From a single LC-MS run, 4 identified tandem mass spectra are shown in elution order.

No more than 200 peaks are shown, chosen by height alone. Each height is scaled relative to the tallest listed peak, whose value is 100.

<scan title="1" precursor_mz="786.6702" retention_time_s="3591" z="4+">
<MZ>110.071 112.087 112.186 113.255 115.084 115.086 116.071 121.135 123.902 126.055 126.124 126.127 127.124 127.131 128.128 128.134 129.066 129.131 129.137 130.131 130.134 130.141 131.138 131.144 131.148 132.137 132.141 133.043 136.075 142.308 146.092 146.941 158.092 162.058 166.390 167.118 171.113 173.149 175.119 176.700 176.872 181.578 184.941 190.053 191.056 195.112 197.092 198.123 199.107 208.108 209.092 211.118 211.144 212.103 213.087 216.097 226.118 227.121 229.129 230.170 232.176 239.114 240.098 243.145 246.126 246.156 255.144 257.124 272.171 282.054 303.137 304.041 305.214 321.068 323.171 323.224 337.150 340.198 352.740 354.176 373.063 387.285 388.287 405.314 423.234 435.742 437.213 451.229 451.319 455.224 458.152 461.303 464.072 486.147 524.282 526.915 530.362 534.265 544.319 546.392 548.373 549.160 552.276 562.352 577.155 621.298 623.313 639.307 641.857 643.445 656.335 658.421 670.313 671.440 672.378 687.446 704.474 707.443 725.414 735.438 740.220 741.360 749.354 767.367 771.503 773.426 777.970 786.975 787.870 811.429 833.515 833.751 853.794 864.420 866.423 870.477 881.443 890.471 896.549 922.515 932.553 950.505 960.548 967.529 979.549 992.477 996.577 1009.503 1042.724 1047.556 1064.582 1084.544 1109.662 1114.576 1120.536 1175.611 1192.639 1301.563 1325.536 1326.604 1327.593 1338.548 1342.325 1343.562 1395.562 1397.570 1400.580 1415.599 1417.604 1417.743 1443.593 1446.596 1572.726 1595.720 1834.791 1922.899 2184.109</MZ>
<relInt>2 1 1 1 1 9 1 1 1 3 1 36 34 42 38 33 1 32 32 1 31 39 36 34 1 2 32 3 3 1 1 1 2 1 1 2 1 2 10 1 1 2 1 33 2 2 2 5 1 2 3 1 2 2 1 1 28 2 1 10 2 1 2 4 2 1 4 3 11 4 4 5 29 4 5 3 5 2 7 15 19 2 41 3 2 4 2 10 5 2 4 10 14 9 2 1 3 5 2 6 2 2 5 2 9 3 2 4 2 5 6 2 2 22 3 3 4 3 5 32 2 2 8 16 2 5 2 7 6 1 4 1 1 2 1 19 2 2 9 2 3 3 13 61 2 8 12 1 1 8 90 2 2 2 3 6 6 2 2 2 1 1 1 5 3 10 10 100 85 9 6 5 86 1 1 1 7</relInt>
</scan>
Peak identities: 175.119 y1 +R, 246.156 y2 +A, 544.319 y5 +QAV, 672.378 y6 +Q, 773.426 y7 +T, 870.477 y8 +P, 435.742 y8 2+, 967.529 y9 +P, 1064.582 y10 +P, 1192.639 y11 +Q, 1417.743 y13 +PQ, 2184.109 y20, 190.053 b1 +(ac)-M(ox), 303.137 b2 +L, 735.438 b3 +K(tmtpro), 960.548 b5 +PQ, 641.857 b8 2+ +PPQ, 158.092 y1-NH3, 229.129 y2-NH3, 950.505 y9-NH3, 1047.556 y10-NH3, 524.282 y10-NH3 2+, 1175.611 y11-NH3, 671.440 b3-CH4SO, 896.549 b5-CH4SO, 162.058 a1, 707.443 a3, 932.553 a5, 323.171 int PQP, 354.176 int PQQ, 451.229 int QPPQ, 455.224 int PQQT, 552.276 int PPQQT, 623.313 int PPTQQA, 639.307 int PPQQTS, 643.445 int LK(tmtpro)P, 658.421 int K(tmtpro)PQ, 670.313 int PQQTSQ, 771.503 int LK(tmtpro)PQ, 112.087 imm. R-NH3, 305.214 whole tag, 126.124 reporter, 126.127 reporter, 127.124 reporter, 127.131 reporter, 128.128 reporter, 128.134 reporter, 129.131 reporter, 129.137 reporter, 130.131 reporter, 130.134 reporter, 130.141 reporter, 131.138 reporter, 131.144 reporter, 131.148 reporter, 132.137 reporter, 132.141 reporter, 191.056 b1 isotope
Possible peptides: {"(ac)-M(ox)LK(tmtpro)PQPPQQTSQPQQPPPTQQAVAR": "high, 99%"}

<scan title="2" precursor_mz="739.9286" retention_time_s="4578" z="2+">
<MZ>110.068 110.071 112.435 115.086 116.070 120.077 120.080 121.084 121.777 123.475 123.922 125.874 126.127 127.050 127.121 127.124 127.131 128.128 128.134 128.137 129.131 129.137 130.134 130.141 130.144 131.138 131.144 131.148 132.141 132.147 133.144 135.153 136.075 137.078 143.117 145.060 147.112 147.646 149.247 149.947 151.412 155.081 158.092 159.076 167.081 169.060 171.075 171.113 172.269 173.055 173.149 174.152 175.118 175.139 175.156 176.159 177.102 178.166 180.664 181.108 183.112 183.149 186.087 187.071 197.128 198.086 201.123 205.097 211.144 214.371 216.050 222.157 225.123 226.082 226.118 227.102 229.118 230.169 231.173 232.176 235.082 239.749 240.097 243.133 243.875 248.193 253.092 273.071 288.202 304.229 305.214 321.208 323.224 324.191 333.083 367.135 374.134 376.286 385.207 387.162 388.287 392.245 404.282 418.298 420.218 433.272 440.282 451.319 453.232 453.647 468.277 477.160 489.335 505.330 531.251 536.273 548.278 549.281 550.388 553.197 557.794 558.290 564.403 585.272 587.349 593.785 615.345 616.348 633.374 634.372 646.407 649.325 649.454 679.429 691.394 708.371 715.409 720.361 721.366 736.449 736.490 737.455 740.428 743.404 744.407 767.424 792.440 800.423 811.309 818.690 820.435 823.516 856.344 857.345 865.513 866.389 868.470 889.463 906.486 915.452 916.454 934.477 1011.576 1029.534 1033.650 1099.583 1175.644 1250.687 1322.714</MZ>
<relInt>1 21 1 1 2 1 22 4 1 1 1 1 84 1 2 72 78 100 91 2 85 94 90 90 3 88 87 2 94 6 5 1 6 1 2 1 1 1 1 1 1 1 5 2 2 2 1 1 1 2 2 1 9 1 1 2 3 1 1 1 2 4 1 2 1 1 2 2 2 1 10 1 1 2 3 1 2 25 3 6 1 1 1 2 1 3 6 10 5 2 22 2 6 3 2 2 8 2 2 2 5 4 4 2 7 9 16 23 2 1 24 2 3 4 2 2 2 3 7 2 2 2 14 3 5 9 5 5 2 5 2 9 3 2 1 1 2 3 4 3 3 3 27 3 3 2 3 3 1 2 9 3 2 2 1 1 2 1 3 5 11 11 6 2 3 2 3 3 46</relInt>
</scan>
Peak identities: 451.319 y1 +K(tmtpro), 564.403 y2 +L, 679.429 y3 +D, 736.449 y4 +G, 1011.576 y6 +FQ, 468.277 b1 +(tmtpro)-Y, 615.345 b2 +F, 743.404 b3 +Q, 800.423 b4 +G, 915.452 b5 +D, 440.282 a1, 587.349 a2, 715.409 a3, 120.080 imm. F, 136.075 imm. Y, 305.214 whole tag, 126.127 reporter, 127.121 reporter, 127.124 reporter, 127.131 reporter, 128.128 reporter, 128.134 reporter, 128.137 reporter, 129.131 reporter, 129.137 reporter, 130.134 reporter, 130.141 reporter, 130.144 reporter, 131.138 reporter, 131.144 reporter, 131.148 reporter, 132.141 reporter, 132.147 reporter, 133.144 reporter, 135.153 reporter, 121.084 imm. F isotope, 137.078 imm. Y isotope
Possible peptides: {"(tmtpro)-YFQGDLK(tmtpro)": "high, 98%"}

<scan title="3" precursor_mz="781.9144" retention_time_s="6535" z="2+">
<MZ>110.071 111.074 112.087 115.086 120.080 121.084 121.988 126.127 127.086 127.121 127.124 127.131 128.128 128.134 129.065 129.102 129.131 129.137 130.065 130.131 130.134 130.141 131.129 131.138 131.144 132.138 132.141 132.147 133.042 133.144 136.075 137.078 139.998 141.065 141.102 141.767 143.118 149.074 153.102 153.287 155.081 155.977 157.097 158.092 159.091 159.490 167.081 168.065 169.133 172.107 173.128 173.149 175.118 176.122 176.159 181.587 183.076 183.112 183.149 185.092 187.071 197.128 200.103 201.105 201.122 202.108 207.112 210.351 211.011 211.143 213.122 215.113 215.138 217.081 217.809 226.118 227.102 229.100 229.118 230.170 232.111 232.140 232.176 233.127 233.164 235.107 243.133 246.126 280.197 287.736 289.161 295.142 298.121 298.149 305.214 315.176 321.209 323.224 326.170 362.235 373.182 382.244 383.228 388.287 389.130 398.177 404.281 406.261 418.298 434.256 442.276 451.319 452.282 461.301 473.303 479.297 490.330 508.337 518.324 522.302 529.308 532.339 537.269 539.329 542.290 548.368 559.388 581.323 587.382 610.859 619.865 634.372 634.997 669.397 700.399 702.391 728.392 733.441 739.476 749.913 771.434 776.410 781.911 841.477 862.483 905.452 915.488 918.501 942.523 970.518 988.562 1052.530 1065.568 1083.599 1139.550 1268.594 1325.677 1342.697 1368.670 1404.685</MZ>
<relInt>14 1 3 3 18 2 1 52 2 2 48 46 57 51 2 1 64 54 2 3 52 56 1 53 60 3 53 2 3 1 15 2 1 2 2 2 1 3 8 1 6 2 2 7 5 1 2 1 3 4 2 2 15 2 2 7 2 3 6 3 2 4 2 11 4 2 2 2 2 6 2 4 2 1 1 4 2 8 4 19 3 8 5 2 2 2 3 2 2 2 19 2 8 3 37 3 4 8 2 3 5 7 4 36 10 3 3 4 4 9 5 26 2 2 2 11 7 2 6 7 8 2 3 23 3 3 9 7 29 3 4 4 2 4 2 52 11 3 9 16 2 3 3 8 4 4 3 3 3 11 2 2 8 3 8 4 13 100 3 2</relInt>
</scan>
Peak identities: 175.118 y1 +R, 232.140 y2 +G, 434.256 b1 +(tmtpro)-E, 581.323 b2 +F, 728.392 b3 +F, 841.477 b4 +L, 970.518 b5 +E, 1083.599 b6 +L, 158.092 y1-NH3, 215.113 y2-NH3, 315.176 y3-CH4SO, 529.308 y5-CH4SO, 771.434 y7-CH4SO, 918.501 y8-CH4SO, 1065.568 y9-CH4SO, 406.261 a1, 700.399 a3, 942.523 a5, 749.913 prec-CH4SO 2+, 781.911 prec 2+, 112.087 imm. R-NH3, 120.080 imm. F, 305.214 whole tag, 126.127 reporter, 127.121 reporter, 127.124 reporter, 127.131 reporter, 128.128 reporter, 128.134 reporter, 129.131 reporter, 129.137 reporter, 130.131 reporter, 130.134 reporter, 130.141 reporter, 131.138 reporter, 131.144 reporter, 132.138 reporter, 132.141 reporter, 132.147 reporter, 133.144 reporter, 121.084 imm. F isotope, 176.122 y1 isotope
Possible peptides: {"(tmtpro)-EFFLELTM(ox)GR": "fairly high, 90%"}

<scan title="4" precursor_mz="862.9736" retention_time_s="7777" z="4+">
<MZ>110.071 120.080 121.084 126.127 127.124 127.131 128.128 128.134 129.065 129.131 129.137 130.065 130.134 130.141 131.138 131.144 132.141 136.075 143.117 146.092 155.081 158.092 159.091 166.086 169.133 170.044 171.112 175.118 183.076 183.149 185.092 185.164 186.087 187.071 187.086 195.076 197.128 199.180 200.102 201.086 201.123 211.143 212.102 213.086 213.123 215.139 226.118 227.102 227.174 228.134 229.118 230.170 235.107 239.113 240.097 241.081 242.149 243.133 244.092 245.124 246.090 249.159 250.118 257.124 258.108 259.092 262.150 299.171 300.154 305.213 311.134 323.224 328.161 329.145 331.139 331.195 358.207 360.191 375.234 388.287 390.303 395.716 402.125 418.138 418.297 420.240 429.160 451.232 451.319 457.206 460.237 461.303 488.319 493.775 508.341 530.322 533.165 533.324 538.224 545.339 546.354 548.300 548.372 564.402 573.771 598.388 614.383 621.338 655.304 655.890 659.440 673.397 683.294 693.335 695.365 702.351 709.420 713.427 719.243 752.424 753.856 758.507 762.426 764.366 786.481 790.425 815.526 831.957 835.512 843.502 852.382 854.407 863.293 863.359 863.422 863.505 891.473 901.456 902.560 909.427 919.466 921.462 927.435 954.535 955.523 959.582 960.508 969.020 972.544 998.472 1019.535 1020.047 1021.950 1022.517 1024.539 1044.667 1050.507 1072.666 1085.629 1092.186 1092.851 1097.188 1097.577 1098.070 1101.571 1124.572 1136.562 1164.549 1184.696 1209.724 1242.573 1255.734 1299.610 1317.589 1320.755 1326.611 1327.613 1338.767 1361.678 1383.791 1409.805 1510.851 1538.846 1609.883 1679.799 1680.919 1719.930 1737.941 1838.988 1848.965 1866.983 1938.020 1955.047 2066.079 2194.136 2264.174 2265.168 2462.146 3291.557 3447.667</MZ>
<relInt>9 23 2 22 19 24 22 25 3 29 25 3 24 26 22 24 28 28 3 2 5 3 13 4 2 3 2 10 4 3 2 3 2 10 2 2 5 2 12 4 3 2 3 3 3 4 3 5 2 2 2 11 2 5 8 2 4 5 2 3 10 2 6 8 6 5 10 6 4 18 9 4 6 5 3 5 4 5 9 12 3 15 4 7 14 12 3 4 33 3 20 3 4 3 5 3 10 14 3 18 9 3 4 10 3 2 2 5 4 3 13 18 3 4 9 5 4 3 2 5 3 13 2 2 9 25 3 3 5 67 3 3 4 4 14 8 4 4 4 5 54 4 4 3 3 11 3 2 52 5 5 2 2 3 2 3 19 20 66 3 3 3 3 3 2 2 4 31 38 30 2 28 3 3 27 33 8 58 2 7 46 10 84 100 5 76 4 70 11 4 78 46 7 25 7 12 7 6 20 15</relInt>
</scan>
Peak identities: 175.118 y1 +R, 262.150 y2 +S, 375.234 y3 +L, 488.319 y4 +L, 545.339 y5 +G, 673.397 y6 +Q, 786.481 y7 +L, 843.502 y8 +G, 972.544 y9 +E, 1085.629 y10 +L, 1184.696 y11 +V, 1255.734 y12 +A, 1383.791 y13 +Q, 418.297 b1 +(tmtpro)-L, 546.354 b2 +Q, 659.440 b3 +L, 758.507 b4 +V, 815.526 b5 +G, 902.560 b6 +S, 959.582 b7 +G, 1072.666 b8 +L, 1209.724 b9 +H, 1338.767 b10 +E, 1409.805 b11 +A, 1538.846 b12 +E, 1609.883 b13 +A, 1680.919 b14 +A, 1737.941 b15 +G, 1866.983 b16 +E, 1938.020 b17 +A, 2066.079 b18 +Q, 2194.136 b19 +Q, 1097.577 b19 2+, 158.092 y1-NH3, 245.124 y2-NH3, 358.207 y3-NH3, 954.535 y9-H2O, 955.523 y9-NH3, 1320.755 b10-H2O, 831.957 b14-H2O 2+, 1719.930 b15-H2O, 1848.965 b16-H2O, 960.508 b17-H2O 2+, 1024.539 b18-H2O 2+, 1124.572 b20-NH3 2+, 390.303 a1, 1044.667 a8, 1510.851 a12, 1838.988 a16, 129.065 int AG, 143.117 int GL-CO, 171.112 int GL, 183.076 int EA-H2O, 186.087 int QG, 187.071 int GE, 199.180 int LL-CO, 200.102 int AQ, 201.086 int EA, 201.123 int LS, 215.139 int LE-CO, 227.174 int LL, 240.097 int AGE-H2O, 242.149 int QL, 243.133 int LE, 257.124 int QQ, 258.108 int AGE, 299.171 int QAV, 300.154 int LEG, 311.134 int EAQ-H2O, 328.161 int AQQ, 329.145 int EAQ, 451.232 int LHEA, 457.206 int EAQQ, 110.071 imm. H, 305.213 whole tag, 126.127 reporter, 127.124 reporter, 127.131 reporter, 128.128 reporter, 128.134 reporter, 129.131 reporter, 129.137 reporter, 130.134 reporter, 130.141 reporter, 131.138 reporter, 131.144 reporter, 132.141 reporter, 1098.070 b19 2+ isotope
Possible peptides: {"(tmtpro)-LQLVGSGLHEAEAAGEAQQAVLEGLQGLLSR": "high, 99%"}

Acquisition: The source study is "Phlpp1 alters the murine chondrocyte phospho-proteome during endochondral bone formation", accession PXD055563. The sample comes from Mus musculus. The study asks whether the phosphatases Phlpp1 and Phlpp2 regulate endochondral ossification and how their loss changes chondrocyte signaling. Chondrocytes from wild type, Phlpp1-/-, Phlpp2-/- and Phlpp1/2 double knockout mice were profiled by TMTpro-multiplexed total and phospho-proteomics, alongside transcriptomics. Proteins were digested with trypsin. MS/MS acquired on Orbitrap Fusion Lumos.